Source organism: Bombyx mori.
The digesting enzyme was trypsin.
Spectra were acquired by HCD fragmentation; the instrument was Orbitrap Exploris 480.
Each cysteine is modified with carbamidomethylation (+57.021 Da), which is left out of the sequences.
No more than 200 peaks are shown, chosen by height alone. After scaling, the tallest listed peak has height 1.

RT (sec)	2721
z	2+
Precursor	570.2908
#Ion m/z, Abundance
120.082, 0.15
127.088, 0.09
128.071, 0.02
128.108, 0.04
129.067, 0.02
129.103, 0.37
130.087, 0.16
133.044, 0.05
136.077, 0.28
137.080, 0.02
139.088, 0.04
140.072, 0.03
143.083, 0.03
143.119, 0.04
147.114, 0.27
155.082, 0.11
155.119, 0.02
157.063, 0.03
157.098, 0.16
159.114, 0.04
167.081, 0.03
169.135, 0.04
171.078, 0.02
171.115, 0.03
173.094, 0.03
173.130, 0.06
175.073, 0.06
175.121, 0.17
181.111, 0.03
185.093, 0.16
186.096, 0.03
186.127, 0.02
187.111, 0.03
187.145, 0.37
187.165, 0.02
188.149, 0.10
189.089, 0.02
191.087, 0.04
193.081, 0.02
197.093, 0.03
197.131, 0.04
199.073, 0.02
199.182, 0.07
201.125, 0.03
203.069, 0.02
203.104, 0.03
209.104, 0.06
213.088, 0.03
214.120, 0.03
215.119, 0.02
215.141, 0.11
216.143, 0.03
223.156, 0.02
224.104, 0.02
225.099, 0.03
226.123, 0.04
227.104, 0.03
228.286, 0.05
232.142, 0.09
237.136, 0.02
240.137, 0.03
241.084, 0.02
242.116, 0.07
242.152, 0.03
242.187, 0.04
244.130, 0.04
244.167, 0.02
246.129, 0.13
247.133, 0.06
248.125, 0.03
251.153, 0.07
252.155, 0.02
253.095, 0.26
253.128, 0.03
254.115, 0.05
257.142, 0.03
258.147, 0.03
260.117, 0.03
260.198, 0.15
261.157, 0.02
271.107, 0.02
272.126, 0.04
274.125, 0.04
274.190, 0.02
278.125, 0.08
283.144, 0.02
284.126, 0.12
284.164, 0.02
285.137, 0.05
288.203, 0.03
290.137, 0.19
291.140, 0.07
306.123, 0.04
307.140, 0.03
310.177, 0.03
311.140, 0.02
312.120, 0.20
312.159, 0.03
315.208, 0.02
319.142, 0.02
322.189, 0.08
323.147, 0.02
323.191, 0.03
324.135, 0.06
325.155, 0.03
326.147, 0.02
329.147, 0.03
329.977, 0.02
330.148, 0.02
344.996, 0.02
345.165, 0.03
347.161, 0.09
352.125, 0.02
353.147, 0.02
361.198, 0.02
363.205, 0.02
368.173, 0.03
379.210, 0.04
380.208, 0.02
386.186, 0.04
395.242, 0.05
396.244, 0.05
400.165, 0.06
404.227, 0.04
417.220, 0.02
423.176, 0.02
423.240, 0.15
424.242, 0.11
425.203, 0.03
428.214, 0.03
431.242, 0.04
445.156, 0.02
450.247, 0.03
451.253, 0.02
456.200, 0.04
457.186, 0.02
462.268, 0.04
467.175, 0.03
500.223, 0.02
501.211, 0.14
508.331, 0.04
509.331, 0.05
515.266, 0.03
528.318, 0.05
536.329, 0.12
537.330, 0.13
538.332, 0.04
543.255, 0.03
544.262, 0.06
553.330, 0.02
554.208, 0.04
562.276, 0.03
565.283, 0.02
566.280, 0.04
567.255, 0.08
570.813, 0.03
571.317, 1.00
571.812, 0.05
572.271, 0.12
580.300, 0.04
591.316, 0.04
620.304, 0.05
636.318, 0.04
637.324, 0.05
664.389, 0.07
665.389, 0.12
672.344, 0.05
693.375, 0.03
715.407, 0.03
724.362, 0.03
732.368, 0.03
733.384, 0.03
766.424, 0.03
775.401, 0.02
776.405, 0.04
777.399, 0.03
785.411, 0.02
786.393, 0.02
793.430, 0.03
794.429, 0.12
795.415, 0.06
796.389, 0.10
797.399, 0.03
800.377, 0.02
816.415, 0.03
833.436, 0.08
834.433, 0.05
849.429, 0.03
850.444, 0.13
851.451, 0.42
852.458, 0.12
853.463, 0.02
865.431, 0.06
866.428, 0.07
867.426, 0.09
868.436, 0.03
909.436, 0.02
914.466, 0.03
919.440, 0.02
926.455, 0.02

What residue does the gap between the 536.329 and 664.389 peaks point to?
Observed 128.060, residue mass 128.059, matched to glutamine (Q).

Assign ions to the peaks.
y2+ +SS 193.081
y3+ +P 290.137
y4+ +G 347.161
b2+ +TL 215.141
b4+ +AH 423.240
b5+ +L 536.329
b6+ +Q 664.389
b7+ +E 793.430
b8+ +G 850.444
y2-H2O+ 175.073
y3-H2O+ 272.126
y4-H2O+ 329.147
b2-H2O+ 197.131
b7-NH3+ 776.405
b8-NH3+ 833.436
b8-NH3++ 417.220
a2+ 187.145
a4+ 395.242
a5+ 508.331
a2+ 13C 188.149
b2+ 13C 216.143
y3+ 13C 291.140
b8-NH3+ 13C 834.433

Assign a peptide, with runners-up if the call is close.
TLAHLQEGPSS, probability 0.99